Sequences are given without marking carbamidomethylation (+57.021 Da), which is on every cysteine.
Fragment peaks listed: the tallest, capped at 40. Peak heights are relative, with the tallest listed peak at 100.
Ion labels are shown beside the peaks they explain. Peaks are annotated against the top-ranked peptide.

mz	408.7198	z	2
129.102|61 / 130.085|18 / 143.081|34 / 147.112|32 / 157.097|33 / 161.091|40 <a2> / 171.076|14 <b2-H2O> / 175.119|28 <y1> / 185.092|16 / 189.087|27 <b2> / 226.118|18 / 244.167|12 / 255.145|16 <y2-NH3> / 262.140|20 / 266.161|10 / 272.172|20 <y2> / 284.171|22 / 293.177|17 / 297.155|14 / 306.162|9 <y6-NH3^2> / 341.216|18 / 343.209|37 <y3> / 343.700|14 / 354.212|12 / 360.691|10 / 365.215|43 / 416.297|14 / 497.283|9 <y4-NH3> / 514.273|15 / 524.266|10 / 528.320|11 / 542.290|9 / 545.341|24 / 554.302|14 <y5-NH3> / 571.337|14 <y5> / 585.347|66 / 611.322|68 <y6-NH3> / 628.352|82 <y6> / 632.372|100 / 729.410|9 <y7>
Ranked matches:
1. STGGK(+43.01)APR: strong, 90%
PTMs: carbamylation on K5; Chemical formula: C32H57N13O12; Explained intensity: 37%; Cleavages seen: 6 of 7; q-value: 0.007

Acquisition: The specimen is from Mus musculus. The sample: material: liver; extract: carbamyl-lysine peptide immunoenrichment. The protein sample was treated with trypsin for digestion. Instrument: Orbitrap Fusion Lumos (fragmentation by HCD).